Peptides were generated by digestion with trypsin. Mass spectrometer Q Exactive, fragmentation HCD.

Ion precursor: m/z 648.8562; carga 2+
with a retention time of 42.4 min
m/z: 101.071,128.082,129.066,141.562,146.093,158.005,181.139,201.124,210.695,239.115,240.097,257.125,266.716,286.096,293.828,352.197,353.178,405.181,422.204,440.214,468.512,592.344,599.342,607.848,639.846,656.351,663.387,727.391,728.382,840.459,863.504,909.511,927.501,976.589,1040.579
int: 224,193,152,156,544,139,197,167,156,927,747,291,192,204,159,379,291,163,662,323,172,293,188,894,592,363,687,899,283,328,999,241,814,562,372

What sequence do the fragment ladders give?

Since the precursor at m/z 648.8562 has charge 2+, its neutral mass is 1295.698 Da.

y ladder (C-terminus first), start = water + proton (19.018):
y1 181.139: +162.121 = R(+6.02)
y(n) 656.351: +475.212 = a gap that this step does not resolve
y(n) 727.391: +71.040 = A
y(n) 840.459: +113.068 = L/I
y(n) 927.501: +87.042 = S
y(n) 1040.579: +113.078 = L/I
Remaining mass between the last y ion and MH+: 256.13 = perhaps Q + Q

Partial sequence: <gap 256.13>LSLA<gap 475.212>R(+6.02). L is written for L/I.

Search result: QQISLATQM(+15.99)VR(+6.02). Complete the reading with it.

Gap 256.13 -> QQ (256.117)
Gap 475.212 -> TQM(+15.99)V (475.210)
Its calculated mass is 1295.696 Da, and the precursor gives 1295.698.

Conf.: 99%
Labelled peaks: y(1) = 181.139 | y(5) = 656.351 | y(6) = 727.391 | y(7) = 840.459 | y(8) = 927.501 | y(9) = 1040.579 | b(2) = 257.125 | y(6)-CH4SO = 663.387 | y(8)-CH4SO = 863.504 | y(9)-CH4SO = 976.589 | b(2)-H2O = 239.115 | b(2)-NH3 = 240.097 | b(3)-H2O = 352.197 | b(3)-NH3 = 353.178 | b(4)-NH3 = 440.214 | a(1) = 101.071 | precursor-H2O^2+ = 639.846 | internal IS = 201.124